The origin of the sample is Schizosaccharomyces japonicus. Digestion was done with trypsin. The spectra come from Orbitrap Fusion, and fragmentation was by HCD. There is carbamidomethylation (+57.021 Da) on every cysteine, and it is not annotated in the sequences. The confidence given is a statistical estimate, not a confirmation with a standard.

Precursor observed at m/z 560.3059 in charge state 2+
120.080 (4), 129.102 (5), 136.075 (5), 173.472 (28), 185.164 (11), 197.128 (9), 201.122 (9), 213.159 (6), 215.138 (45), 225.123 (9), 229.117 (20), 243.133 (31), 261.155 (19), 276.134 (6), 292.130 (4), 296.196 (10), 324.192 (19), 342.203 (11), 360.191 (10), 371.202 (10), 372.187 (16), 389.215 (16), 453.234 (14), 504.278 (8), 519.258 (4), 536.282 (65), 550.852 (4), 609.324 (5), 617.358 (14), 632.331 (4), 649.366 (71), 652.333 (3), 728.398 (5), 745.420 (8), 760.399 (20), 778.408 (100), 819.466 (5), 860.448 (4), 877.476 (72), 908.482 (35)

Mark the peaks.
778.408 is y6, 877.476 is y7, 649.366 is y5, 536.282 is y4, 215.138 is a2, 243.133 is b2, 760.399 is y6-H2O, 229.117 is int VE, 324.192 is b3-H2O, 261.155 is y2, 389.215 is y3, 372.187 is y3-NH3, 453.234 is b4-H2O, 342.203 is b3, 185.164 is int LV-CO, 371.202 is y3-H2O, 225.123 is b2-H2O, 201.122 is int VE-CO, 213.159 is int LV, 276.134 is int FQ, 129.102 is y1-H2O, 120.080 is immonium F, 519.258 is y4-NH3, 860.448 is y7-NH3

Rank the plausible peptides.
ELVELFQNK
Confidence: 0.99

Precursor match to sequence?
Theoretical m/z 560.3059; mass error +0.1 ppm.

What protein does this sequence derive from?
Pyruvate decarboxylase (SJAG_04842, B6K7W8), residues 525 to 533; number of other genes with the same peptide: 1.